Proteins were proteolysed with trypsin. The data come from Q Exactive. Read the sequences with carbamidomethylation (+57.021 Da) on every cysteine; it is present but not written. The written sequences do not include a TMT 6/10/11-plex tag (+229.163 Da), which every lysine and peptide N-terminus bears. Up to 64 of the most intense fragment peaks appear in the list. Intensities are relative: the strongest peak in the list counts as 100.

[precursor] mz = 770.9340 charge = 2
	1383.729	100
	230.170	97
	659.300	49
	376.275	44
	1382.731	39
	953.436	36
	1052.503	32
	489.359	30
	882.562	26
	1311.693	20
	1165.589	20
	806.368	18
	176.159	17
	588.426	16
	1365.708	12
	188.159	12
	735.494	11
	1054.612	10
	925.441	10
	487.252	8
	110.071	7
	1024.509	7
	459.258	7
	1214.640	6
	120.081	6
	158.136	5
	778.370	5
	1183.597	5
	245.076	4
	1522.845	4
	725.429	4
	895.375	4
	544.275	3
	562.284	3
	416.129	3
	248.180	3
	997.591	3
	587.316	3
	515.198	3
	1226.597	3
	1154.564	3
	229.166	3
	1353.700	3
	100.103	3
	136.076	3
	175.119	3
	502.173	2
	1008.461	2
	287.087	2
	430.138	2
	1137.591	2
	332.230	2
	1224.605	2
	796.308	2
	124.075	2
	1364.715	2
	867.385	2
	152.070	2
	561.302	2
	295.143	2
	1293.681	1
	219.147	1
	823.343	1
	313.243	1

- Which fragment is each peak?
  376.275 [y1 +K], 489.359 [y2 +L], 588.426 [y3 +V], 735.494 [y4 +F], 882.562 [y5 +F], 997.591 [y6 +D], 1054.612 [y7 +G], 1214.640 [y8 +C], 487.252 [b2 +PC], 544.275 [b3 +G], 659.300 [b4 +D], 806.368 [b5 +F], 953.436 [b6 +F], 1052.503 [b7 +V], 1165.589 [b8 +L], 459.258 [a2], 778.370 [a5], 925.441 [a6], 1024.509 [a7], 1137.591 [a8], 295.143 [internal FF], 120.081 [imm. F], 230.170 [whole tag]

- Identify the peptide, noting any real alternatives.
  PCGDFFVLK
Conf.: 0.99

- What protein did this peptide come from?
  Perlecan-like protein (NEMVEDRAFT_v1g213715, A7SKK7), residues 91 to 99.

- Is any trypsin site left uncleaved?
  It has none.

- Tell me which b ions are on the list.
  b2, b3, b4, b5, b6, b7 and b8.

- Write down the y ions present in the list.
  y1, y2, y3, y4, y5, y6, y7 and y8.